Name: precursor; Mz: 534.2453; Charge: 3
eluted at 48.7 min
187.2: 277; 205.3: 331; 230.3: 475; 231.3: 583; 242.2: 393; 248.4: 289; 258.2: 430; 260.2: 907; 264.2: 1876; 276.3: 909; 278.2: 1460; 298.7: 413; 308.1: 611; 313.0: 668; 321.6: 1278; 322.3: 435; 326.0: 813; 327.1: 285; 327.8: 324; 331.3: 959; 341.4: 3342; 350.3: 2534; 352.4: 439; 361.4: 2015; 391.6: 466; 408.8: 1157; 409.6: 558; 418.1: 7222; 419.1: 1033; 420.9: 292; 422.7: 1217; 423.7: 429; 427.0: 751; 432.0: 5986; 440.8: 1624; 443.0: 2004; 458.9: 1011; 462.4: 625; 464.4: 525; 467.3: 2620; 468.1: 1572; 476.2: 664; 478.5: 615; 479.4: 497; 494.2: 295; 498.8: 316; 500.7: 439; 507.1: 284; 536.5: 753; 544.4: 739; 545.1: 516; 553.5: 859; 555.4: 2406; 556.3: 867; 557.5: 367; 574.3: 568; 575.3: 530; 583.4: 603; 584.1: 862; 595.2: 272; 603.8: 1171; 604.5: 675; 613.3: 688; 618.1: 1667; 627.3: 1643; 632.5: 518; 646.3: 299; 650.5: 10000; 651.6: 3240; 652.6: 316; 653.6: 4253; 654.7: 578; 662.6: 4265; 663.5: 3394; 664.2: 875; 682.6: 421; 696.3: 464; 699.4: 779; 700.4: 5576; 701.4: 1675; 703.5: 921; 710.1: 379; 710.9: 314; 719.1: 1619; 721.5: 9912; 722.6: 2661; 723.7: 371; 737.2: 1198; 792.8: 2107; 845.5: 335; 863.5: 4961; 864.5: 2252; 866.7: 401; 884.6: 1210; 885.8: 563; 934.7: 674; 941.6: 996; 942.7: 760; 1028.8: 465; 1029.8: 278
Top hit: QFC[Carbamidomethyl]HSGYAN[Deamidated]GFALK
Confidence: 80%
Alternatives: n/a
Fragment annotation: 260.2 is y2, 331.3 is y3, 650.5 is y6, 721.5 is y7, 361.4 is y7^2, 884.6 is y8, 443.0 is y8^2, 941.6 is y9, 583.4 is y11^2, 737.2 is y13^2, 276.3 is b2, 440.8 is b7^2, 476.2 is b8^2, 418.1 is b3-18, 467.3 is b8-18^2, 419.1 is b3-18 M+1, 651.6 is y6 M+1, 722.6 is y7 M+1, 885.8 is y8 M+1, 942.7 is y9 M+1

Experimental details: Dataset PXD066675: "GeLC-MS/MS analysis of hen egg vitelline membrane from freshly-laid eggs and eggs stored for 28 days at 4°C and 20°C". Sample: Gallus gallus. The study asks how the proteome of the hen egg vitelline membrane changes during 28 days of egg storage at 4 °C and at 20 °C. Membranes from freshly laid eggs and from stored eggs were pooled (six pools of four eggs per condition) and analysed by label-free GeLC-MS/MS in technical triplicate. The proteins had been digested by trypsin. Measurements were performed with LTQ Orbitrap Velos as the instrument. Fragment m/z values are accurate only to about 0.5.